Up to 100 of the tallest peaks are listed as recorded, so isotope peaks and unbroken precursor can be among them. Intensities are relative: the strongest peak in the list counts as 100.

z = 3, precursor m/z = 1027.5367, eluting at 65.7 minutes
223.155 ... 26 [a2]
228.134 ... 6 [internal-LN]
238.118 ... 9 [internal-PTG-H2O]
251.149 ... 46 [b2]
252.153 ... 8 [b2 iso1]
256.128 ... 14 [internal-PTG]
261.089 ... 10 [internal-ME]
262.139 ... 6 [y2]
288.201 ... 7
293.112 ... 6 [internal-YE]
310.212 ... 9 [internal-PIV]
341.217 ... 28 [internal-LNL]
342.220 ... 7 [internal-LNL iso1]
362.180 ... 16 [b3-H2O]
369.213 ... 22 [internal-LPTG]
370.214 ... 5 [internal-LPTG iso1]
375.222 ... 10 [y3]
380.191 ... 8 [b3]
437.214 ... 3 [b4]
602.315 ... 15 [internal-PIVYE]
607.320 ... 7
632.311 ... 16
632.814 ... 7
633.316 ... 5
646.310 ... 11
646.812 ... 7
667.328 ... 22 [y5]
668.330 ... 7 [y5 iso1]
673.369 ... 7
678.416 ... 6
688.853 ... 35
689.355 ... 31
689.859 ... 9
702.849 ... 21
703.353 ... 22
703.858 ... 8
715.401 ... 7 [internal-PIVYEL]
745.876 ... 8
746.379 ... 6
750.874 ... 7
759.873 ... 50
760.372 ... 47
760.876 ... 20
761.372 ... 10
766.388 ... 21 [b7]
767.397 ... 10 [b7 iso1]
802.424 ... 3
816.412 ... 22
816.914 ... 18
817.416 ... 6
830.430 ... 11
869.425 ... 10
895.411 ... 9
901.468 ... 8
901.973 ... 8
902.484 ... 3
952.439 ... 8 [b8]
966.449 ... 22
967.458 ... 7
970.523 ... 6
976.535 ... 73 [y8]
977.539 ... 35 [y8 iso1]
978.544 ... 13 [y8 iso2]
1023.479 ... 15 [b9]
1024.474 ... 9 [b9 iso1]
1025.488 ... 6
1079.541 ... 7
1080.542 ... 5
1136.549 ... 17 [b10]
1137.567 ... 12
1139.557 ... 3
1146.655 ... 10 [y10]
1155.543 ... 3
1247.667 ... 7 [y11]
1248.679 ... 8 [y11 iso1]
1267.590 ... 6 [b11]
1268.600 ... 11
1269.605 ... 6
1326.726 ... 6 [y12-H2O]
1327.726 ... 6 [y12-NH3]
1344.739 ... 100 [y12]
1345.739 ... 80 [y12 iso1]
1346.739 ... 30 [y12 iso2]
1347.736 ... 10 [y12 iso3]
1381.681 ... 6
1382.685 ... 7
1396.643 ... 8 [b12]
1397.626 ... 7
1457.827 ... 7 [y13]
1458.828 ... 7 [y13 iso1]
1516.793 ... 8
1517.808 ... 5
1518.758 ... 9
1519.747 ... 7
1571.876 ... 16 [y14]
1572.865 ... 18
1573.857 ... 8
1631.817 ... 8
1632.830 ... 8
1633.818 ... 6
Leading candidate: HLEGLSEE[Carbamidomethyl]AIMELNLPTGIPIVYELDK [very low, 25%]; HLEGLSE[Carbamidomethyl]EAIMELNLPTGIPIVYELDK [very low, 25%]; HLEGLSEEAIM[Carbamidomethyl]ELNLPTGIPIVYELDK [very low, 15%]

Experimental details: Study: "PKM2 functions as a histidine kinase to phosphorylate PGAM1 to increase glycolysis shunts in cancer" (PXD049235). Sample species: Homo sapiens. PGAM1 immunoprecipitated from A549 cells, SDS-PAGE, in-gel reduction, alkylation and trypsin/chymotrypsin digestion; nano-LC C18 (Easy-nLC 1200) on Q Exactive, positive mode, data-dependent HCD, m/z 300-1800. Sample conditions: strain: A549; material: cells; extract: PGAM1 immunoprecipitate, in-gel digest. Proteolysis: trypsin. Run on Q Exactive HF, fragmented with HCD.